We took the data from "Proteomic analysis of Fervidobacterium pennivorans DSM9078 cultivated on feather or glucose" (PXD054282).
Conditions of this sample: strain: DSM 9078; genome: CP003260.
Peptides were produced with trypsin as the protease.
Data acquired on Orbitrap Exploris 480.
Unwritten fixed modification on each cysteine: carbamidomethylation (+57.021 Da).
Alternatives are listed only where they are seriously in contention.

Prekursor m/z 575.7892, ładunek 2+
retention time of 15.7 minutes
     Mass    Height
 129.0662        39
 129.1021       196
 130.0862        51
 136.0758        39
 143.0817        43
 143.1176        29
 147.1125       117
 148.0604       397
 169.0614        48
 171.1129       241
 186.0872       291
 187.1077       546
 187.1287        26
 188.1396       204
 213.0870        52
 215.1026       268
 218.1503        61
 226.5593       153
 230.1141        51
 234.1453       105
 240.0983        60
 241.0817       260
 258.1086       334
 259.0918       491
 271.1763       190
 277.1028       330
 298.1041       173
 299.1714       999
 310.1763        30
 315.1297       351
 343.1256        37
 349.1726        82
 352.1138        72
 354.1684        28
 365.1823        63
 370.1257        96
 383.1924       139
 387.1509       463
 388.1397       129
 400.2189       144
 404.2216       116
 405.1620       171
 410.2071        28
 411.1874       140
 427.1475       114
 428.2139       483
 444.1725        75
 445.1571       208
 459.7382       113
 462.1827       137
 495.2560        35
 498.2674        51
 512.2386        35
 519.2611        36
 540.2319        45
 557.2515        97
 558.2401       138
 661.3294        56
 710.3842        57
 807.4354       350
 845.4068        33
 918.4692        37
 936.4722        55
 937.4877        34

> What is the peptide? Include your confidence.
{"DVEPSKNAYK": "99%"}

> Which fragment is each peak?
a2 187.1077
y7 807.4354
b2 215.1026
y1-H2O 129.1021
y1 147.1125
y7++ 404.2216
y8-H2O++ 459.7382
y6 710.3842
y8 936.4722
y1-NH3 130.0862
imm. Y 136.0758
y8-H2O 918.4692
y4 495.2560
y2 310.1763